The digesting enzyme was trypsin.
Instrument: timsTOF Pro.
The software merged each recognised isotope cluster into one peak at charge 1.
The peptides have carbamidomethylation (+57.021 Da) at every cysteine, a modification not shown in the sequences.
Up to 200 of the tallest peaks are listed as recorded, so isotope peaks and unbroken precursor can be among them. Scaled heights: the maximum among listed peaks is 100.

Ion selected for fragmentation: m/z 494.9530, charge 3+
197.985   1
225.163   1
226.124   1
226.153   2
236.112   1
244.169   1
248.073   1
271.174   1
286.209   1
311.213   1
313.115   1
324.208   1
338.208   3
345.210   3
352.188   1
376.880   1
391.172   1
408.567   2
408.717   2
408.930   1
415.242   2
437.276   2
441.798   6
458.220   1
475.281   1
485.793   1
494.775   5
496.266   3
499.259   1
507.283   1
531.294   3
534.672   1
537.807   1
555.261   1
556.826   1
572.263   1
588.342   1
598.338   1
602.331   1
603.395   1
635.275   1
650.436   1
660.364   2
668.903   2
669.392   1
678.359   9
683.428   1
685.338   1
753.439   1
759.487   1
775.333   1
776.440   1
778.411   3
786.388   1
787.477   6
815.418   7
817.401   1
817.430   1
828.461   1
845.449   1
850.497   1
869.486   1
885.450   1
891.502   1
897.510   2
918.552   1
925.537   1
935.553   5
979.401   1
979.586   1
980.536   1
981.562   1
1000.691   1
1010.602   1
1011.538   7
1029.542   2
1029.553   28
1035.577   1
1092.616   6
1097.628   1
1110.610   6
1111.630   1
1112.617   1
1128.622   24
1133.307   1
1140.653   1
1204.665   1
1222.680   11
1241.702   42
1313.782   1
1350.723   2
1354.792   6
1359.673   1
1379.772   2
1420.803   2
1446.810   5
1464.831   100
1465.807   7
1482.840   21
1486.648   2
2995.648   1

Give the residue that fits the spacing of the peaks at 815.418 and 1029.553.
It works out to 214.135, which fits lysine (K) with hydroxyisobutyrylation (residue mass 214.132).

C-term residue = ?
Lysine, i.e. K.

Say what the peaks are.
mz,ion
244.169,y2
338.208,b3-NH3
345.210,y3
376.880,y8³⁺
437.276,b4-NH3
531.294,y4
572.263,int HFWT
598.338,int VK(hib)HF
650.436,b5-H2O
660.364,b10-NH3²⁺
668.903,y10-H2O²⁺
669.392,y10-NH3²⁺
678.359,y5
787.477,b6-H2O
815.418,y6
935.553,b7-NH3
1011.538,y7-H2O
1029.553,y7
1110.610,y8-H2O
1128.622,y8
1222.680,b9-NH3
1241.702,y9
1354.792,y10
1482.840,p

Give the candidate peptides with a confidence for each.
QLLVK(hib)HFWTPK
Certainty: 90%